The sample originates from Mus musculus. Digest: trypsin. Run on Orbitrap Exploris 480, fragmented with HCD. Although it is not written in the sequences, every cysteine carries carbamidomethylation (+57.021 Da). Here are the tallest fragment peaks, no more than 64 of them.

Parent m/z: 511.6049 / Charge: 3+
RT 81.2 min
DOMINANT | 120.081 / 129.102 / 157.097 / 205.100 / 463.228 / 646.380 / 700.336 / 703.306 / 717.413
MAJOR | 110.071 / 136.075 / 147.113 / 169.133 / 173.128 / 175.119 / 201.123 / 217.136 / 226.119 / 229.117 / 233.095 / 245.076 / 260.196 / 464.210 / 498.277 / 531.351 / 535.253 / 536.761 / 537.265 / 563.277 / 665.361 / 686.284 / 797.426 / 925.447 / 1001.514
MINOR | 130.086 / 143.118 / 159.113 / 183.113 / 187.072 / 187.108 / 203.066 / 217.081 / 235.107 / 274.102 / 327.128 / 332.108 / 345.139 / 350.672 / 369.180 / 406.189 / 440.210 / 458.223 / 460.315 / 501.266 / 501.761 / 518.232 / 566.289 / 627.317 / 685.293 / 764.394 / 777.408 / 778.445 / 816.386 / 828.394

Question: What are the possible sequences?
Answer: KMEEQGLADASLLK
Confidence: 0.99

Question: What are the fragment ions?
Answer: 717.413 -> y7, 703.306 -> b6, 129.102 -> y1-H2O, 646.380 -> y6, 147.113 -> y1, 531.351 -> y5, 260.196 -> y2, 686.284 -> b6-NH3, 685.293 -> b6-H2O, 460.315 -> y4, 130.086 -> y1-NH3, 518.232 -> b4, 816.386 -> b7, 274.102 -> int(DAS), 345.139 -> int(ADAS)

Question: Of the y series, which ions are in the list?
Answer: y1, y2, y4, y5, y6 and y7.